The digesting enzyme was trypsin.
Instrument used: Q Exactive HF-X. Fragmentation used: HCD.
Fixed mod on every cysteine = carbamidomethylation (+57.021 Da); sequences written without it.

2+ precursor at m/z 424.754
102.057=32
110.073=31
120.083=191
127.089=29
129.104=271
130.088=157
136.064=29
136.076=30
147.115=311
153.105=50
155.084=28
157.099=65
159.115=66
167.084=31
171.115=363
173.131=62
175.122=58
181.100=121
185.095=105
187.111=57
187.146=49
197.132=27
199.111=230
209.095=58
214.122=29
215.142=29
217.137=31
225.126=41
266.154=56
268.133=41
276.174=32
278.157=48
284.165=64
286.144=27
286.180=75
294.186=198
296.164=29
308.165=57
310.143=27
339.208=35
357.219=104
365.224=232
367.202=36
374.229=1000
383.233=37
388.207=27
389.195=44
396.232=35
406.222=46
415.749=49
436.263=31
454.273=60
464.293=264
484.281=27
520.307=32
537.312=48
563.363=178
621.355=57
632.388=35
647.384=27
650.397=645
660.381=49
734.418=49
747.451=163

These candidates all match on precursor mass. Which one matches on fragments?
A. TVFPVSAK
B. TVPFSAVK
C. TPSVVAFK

TPSVVAFK, candidate C. Count the b and y ions that match: 3 for A, 3 for B and 11 for C.

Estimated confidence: 0.99
Ions assigned: y1 at 147.115, y2 at 294.186, y3 at 365.224, y4 at 464.293, y5 at 563.363, y6 at 650.397, y7 at 747.451, y7^2+ at 374.229, b2 at 199.111, b3 at 286.144, b5 at 484.281, y1-H2O at 129.104, y1-NH3 at 130.088, y2-H2O at 276.174, y6-H2O at 632.388, b2-H2O at 181.100, b3-H2O at 268.133, b4-H2O at 367.202, b6-H2O at 537.312, a2 at 171.115, precursor-H2O^2+ at 415.749, internal PS-CO at 157.099, internal SV-CO at 159.115, internal PS-H2O at 167.084, internal PS at 185.095, internal SV at 187.111, internal PSV-H2O at 266.154, internal PSV at 284.165, internal SVV at 286.180, internal SVVA at 357.219, internal PSVV at 383.233, internal PSVVA at 454.273, imm F at 120.083